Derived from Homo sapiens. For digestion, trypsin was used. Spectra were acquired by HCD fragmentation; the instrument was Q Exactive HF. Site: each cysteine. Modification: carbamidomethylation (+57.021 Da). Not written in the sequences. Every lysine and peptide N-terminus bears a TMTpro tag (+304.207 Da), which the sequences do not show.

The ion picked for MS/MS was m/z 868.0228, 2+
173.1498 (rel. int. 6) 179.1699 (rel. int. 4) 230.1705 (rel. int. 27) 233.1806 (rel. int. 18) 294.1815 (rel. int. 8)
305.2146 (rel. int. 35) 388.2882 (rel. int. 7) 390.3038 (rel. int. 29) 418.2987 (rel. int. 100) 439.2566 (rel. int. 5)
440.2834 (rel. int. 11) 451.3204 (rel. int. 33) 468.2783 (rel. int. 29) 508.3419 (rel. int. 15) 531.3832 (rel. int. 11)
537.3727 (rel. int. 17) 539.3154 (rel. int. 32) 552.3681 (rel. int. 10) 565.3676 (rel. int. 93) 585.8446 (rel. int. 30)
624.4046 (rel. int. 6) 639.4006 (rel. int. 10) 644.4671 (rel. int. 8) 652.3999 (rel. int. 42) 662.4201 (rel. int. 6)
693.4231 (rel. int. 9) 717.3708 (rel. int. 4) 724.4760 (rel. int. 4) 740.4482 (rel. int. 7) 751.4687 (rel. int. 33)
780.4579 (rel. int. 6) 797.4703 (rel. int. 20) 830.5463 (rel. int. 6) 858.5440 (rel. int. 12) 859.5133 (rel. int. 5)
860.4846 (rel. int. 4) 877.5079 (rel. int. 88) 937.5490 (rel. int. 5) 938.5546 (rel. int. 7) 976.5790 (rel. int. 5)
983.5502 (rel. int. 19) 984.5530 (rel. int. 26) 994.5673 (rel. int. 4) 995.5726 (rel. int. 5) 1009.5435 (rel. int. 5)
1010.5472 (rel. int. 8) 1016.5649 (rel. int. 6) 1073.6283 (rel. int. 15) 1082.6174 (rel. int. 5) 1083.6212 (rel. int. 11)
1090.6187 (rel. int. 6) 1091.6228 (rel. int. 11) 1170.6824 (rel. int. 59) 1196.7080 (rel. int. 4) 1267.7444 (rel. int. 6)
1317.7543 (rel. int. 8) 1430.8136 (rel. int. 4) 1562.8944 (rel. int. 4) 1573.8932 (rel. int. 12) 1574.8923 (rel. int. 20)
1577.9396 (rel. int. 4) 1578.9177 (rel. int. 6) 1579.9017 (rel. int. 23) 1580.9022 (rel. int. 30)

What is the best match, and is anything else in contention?
LFPPVPSGQGK (near certain)

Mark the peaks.
- 294.1815: int. PPV
- 305.2146: cleaved tag
- 390.3038: a1
- 418.2987: b1
- 439.2566: y6(2+)
- 451.3204: y1
- 508.3419: y2
- 537.3727: a2
- 565.3676: b2
- 585.8446: y9(2+)
- 662.4201: b3
- 693.4231: y4
- 780.4579: y5
- 830.5463: a5
- 858.5440: b5
- 859.5133: precursor-NH3(2+)
- 860.4846: y6-NH3
- 877.5079: y6
- 976.5790: y7
- 1073.6283: y8
- 1170.6824: y9
- 1317.7543: y10